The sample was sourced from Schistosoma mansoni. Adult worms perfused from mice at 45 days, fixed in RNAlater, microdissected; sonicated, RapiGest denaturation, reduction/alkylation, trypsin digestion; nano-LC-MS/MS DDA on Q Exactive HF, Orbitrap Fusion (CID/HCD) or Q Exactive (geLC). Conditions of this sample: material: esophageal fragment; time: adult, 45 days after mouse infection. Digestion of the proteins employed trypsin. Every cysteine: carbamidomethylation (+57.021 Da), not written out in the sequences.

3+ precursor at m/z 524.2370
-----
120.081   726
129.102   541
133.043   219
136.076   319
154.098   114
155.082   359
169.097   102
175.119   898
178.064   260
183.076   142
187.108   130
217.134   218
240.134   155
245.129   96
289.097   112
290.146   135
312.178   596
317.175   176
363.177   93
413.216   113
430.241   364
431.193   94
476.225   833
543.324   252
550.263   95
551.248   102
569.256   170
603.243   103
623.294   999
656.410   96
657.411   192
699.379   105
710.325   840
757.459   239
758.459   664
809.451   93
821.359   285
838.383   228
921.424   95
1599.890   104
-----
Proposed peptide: QAEKEM(+15.99)QSFWDR
Conf.: very high
Formula: C67H99N19O23S
Mass error: +0.6 ppm
Share of listed intensity explained: 48%
Bonds covered: 6 of 11
Stretches of unproven order: Q1-M6
Ions assigned: {"120.081": "immonium F", "175.119": "y1", "183.076": "b2-NH3", "290.146": "y2", "431.193": "b7²⁺", "476.225": "y3", "569.256": "b5-NH3", "623.294": "y4", "710.325": "y5", "821.359": "y6-NH3", "838.383": "y6", "921.424": "y7-CH4SO"}